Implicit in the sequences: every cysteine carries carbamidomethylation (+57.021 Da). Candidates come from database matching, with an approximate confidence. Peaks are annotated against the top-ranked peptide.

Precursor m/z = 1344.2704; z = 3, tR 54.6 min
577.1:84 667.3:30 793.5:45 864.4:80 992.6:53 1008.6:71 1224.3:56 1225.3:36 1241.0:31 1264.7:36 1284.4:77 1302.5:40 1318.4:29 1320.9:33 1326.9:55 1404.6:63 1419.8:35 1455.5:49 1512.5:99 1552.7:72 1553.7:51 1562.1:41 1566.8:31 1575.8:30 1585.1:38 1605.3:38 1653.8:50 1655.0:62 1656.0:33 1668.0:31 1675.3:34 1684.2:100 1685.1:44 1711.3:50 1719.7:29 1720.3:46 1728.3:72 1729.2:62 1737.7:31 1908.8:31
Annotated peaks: 577.1 (y5) | 793.5 (y7 +TD) | 864.4 (y8 +A) | 992.6 (y9 +Q) | 1264.7 (y12 +SNA) | 1552.7 (y15 +SNS) | 1653.8 (y16 +T) | 1908.8 (y38 2+) | 1719.7 (b35-NH3 2+) | 1553.7 (y15 13C)
Shortlist: {"KSGSTGFGTSVNTSSNATSKDESFTSNSSNAQATDSVSER": 0.90}
Modified residues: none; Theoretical neutral mass: 4029.7908 Da; Error: -0.3 ppm; Explained intensity: 27%; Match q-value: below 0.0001; Measured neutral mass: 4029.789 Da; Order taken from the database: K1-S2, G3-F24, S26-S28, S29-A31, T34-D35, S36-R40

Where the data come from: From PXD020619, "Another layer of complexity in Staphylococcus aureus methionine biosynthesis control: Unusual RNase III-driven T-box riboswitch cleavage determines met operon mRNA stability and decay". The sample under study is from Staphylococcus aureus subsp. aureus str. Newman. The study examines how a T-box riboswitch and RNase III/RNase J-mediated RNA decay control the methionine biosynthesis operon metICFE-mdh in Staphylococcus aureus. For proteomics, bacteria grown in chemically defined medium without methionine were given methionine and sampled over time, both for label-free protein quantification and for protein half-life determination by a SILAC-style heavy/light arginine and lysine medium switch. Peptides were generated by digestion with trypsin. Spectra were acquired by CID fragmentation. MS2 resolution: low (0.5 m/z tolerance).